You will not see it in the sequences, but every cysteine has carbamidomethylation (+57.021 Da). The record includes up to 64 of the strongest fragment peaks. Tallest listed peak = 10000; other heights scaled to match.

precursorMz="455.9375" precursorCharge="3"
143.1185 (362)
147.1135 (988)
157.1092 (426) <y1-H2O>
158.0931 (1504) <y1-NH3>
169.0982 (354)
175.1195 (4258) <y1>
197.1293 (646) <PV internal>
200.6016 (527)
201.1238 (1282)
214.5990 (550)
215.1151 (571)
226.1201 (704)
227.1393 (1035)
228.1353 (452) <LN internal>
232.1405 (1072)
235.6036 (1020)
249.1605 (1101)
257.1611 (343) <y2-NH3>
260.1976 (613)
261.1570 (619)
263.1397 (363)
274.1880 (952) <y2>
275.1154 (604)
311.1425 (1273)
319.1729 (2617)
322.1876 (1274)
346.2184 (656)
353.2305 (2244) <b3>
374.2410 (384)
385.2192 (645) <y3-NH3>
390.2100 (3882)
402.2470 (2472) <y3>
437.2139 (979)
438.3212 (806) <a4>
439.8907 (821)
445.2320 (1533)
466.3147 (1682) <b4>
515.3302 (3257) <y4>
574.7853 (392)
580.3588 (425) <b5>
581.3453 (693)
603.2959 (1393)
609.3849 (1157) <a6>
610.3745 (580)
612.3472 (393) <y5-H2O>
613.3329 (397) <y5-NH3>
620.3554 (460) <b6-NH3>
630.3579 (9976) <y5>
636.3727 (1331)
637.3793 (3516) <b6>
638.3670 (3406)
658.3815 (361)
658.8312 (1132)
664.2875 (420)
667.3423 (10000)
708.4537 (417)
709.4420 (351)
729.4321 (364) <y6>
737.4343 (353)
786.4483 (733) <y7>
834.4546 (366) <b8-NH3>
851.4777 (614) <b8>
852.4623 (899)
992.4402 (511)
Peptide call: RPVLNGVDLQVR [0.99]
Mods: none; Chemical formula: C59H104N20O17; Theoretical neutral mass: 1364.7888 Da; Precursor error: +1.3 ppm; Intensity explained: 45%; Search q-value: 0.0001; Source protein: ABC transporter domain-containing protein (CHLRE_03g164150v5, A0A2K3DWM5); Organism: Chlamydomonas reinhardtii; Measured neutral mass: 1364.791 Da; Order taken from the database: R1-V3

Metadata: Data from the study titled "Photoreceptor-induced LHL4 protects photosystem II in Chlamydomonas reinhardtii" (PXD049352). The sample under study is from Chlamydomonas reinhardtii. The proteins were cleaved with trypsin. The experiment used Orbitrap Exploris 480 as its mass spectrometer.